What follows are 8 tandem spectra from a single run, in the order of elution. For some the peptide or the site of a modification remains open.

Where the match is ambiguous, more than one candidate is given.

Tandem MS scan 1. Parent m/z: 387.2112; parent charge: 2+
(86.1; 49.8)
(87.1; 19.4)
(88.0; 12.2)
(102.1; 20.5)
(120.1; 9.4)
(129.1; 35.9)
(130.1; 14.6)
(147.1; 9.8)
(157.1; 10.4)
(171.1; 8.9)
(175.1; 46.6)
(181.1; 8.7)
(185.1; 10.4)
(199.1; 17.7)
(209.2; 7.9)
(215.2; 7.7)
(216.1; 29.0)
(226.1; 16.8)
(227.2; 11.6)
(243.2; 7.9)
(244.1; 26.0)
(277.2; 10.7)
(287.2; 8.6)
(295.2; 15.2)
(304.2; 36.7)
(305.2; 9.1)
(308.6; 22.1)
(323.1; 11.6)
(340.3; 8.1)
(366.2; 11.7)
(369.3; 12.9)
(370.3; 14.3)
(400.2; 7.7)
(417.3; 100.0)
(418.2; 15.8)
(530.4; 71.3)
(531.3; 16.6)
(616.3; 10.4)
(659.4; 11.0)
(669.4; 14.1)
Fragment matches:
- y1-H2O, 129.1
- y1, 147.1
- a2, 216.1
- b2-H2O or y2-H2O, 226.1
- b2 or y2, 244.1
- y5, 530.4
- y5 isotope, 531.3
Best hit: KDGTQPK (favoured, 65%)

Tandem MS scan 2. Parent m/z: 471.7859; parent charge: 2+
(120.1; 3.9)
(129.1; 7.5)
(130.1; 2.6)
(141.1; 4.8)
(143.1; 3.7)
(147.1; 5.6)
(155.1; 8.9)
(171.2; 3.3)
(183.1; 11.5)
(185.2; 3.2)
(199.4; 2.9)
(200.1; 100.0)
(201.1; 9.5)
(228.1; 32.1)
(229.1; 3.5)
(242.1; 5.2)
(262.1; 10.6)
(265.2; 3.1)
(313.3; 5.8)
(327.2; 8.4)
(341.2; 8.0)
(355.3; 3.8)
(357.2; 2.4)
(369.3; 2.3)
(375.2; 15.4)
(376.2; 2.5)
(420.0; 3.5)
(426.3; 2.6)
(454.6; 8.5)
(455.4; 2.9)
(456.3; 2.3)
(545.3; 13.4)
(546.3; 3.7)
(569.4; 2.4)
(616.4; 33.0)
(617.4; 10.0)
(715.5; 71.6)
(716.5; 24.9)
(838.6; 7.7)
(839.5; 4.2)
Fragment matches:
- y1-H2O, 129.1
- y1, 147.1
- a2, 200.1
- b2, 228.1
- y2, 262.1
- b3, 327.2
- y3-H2O, 357.2
- y3, 375.2
- y3 isotope, 376.2
- y5, 545.3
- y5 isotope, 546.3
- y6, 616.4
- y6 isotope, 617.4
- y7, 715.5
- y7 isotope, 716.5
Best hit: NIVAGILDK (probable, 95%)
Modifications: none | Precursor mass error: +2.8 ppm | Bonds covered: 6 of 8

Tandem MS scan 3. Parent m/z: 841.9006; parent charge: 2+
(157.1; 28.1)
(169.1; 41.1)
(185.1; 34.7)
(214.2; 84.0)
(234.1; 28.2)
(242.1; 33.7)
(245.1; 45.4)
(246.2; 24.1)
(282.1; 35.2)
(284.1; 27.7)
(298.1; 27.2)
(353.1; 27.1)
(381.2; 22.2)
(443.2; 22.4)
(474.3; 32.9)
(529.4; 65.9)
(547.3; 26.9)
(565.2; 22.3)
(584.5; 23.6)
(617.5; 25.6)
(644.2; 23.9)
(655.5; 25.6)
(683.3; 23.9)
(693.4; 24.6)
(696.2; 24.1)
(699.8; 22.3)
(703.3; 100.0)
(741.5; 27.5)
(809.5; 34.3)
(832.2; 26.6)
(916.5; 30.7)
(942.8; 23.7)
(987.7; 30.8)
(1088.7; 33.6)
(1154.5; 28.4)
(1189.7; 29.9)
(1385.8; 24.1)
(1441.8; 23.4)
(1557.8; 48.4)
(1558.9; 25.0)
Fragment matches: -
Best hit: unknown

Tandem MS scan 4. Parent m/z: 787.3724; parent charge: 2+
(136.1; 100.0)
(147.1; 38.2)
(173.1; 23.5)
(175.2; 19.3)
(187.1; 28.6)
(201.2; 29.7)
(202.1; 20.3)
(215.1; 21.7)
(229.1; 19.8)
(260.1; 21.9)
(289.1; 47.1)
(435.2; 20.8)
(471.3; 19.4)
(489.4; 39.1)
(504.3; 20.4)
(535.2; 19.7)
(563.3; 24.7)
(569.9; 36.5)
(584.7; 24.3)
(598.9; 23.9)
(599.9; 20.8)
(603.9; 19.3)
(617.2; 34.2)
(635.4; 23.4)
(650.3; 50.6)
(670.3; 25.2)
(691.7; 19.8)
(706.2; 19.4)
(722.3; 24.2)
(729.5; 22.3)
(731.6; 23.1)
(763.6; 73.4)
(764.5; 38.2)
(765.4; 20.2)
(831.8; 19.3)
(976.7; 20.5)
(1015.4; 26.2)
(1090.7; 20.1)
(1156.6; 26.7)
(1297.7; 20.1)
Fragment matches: -
Best hit: not identified

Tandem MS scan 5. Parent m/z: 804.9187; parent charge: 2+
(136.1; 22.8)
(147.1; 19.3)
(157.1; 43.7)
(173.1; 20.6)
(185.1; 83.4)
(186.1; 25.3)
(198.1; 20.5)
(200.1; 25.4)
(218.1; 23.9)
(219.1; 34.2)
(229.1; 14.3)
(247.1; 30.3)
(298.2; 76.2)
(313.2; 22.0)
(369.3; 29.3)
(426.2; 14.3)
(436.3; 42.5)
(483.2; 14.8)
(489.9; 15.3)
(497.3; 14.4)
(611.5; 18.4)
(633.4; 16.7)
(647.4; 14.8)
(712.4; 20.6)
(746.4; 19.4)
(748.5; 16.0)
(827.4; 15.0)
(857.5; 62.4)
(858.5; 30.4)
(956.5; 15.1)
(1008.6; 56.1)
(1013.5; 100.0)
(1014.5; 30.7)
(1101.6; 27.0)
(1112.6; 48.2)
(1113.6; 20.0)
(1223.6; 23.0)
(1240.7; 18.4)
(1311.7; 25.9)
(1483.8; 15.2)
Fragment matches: -
Best hit: none found

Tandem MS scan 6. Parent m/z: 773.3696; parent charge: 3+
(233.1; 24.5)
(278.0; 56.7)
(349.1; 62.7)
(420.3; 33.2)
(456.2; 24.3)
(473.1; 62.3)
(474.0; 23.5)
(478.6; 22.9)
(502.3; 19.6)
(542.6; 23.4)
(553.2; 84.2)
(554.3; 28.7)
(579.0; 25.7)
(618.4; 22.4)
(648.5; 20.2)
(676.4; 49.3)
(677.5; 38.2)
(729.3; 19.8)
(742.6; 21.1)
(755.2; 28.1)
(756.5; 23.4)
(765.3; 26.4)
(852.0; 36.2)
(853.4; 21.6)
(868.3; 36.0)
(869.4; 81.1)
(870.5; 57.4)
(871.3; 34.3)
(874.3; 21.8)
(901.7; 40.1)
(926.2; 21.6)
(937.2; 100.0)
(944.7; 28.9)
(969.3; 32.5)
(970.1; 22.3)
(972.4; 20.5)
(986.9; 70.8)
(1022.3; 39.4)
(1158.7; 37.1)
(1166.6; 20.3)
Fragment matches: -
Best hit: no reliable match

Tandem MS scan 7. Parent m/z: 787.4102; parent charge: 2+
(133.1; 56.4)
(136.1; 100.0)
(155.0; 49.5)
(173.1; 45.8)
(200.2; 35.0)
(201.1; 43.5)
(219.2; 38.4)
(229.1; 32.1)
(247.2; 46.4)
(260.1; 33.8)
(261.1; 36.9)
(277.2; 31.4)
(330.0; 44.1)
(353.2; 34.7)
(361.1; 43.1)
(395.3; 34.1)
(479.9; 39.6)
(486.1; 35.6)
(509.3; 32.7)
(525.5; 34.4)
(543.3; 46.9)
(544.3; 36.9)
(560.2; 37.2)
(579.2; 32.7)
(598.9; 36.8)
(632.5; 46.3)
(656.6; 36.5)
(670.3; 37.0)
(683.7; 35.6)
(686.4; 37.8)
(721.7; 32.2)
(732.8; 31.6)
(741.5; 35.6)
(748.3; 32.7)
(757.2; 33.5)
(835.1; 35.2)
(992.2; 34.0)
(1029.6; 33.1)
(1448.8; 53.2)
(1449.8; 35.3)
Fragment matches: -
Best hit: none found

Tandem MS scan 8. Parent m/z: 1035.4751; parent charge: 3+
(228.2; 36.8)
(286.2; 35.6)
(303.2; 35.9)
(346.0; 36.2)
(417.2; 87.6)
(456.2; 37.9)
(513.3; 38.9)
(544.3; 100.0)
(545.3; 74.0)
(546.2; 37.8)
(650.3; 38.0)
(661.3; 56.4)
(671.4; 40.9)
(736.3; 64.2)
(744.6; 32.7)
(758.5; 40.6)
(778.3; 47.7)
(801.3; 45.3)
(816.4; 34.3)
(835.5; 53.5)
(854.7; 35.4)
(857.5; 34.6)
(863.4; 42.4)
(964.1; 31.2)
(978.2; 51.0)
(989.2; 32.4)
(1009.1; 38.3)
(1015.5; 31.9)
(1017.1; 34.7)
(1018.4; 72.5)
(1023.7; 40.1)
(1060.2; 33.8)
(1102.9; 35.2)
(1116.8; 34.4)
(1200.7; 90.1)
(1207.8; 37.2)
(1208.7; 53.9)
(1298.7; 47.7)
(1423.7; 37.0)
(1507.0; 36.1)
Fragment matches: -
Best hit: unidentified

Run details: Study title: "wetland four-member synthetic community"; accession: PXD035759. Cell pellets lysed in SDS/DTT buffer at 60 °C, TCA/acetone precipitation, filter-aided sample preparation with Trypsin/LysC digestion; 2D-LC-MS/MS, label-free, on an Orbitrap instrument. Enzymatic digestion was performed using trypsin. Acquisition: HCD on LTQ Orbitrap Elite. Fragment masses are of low resolution, good to about 0.5 m/z.